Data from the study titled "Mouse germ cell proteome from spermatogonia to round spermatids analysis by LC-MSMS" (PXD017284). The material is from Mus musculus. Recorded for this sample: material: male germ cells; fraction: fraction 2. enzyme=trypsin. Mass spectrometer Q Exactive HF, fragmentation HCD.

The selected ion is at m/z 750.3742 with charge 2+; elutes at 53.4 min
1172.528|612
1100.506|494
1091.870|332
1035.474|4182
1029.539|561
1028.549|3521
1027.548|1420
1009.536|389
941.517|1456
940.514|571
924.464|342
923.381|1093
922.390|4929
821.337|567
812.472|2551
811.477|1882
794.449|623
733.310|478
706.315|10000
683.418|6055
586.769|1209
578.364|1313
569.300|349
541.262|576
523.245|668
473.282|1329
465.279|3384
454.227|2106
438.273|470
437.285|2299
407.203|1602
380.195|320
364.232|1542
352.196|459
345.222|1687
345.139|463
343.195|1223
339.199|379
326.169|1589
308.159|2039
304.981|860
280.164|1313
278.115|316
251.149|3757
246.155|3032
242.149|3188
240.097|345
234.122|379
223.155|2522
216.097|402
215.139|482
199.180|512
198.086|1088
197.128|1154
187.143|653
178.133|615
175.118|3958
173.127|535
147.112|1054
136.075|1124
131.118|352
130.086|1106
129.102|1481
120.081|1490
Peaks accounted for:
175.118  y1 +R
407.203  y3 +MT
706.315  y6 +PSD
821.337  y7 +D
922.390  y8 +T
1035.474  y9 +I
1172.528  y10 +H
586.769  y10^2+
215.139  b2 +IT
465.279  b4 +LH
578.364  b5 +I
197.128  b2-H2O
187.143  a2
437.285  a4
352.196  int(TLH)
364.232  int(LHI)
Suggested sequence: ITLHITDPSDMTR
Conf.: confident
PTMs: none | Monoisotopic mass: 1498.7450 Da | Explained intensity: 39% | From protein: Zinc finger protein ZPR1 (Zpr1, Q62384) | Residues: 311-323 | Taxon: Mus musculus | Measured neutral mass: 1498.734 Da | Order not fixed by the main ion series: I1-T2, P8-D10, M11-T12